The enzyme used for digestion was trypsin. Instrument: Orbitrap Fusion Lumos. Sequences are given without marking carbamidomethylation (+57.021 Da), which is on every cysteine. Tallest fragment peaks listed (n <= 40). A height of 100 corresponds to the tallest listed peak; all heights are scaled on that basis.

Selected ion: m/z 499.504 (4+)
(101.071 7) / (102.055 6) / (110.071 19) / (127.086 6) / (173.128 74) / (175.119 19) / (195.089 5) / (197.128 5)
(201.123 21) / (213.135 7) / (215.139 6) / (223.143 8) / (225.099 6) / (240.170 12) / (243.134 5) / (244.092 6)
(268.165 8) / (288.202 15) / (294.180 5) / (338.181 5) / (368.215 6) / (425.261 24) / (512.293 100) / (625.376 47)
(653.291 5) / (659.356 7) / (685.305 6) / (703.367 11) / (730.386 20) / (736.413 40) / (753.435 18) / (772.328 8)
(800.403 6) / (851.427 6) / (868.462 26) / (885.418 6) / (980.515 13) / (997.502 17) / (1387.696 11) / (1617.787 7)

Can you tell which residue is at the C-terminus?
Arginine (R)

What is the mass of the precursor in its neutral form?
1993.987 Da, found by subtracting 1.00728 from the m/z and multiplying the difference by 4.

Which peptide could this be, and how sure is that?
1) ISIEM(+15.99)HGTLEDQLSHLR - 0.99

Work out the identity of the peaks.
101.07 (imm. Q) | 102.06 (imm. E) | 110.07 (imm. H) | 173.13 (a2) | 175.12 (y1) | 195.09 (internal HG) | 197.13 (internal TL-H2O) | 201.12 (b2) | 213.14 (y3^2+) | 215.14 (internal TL) | 225.10 (internal SH) | 243.13 (internal IE) | 244.09 (internal DQ) | 288.20 (y2) | 338.18 (internal LSH) | 368.22 (y6-H2O^2+) | 425.26 (y3) | 512.29 (y4) | 625.38 (y5) | 703.37 (y12^2+) | 736.41 (y6-NH3) | 753.44 (y6) | 851.43 (y7-NH3) | 868.46 (y7) | 885.42 (b8) | 997.50 (y8) | 1387.70 (y12-H2O) | 1617.79 (y14-CH4SO)

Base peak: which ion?
The ion y4 gives the peak at m/z 512.293; it corresponds to the last 4 residues (SHLR), charge 1+.

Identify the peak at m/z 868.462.
That's y7 at m/z 868.462, in other words the last 7 residues (DQLSHLR), charge 1+.

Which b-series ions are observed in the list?
b2 and b8.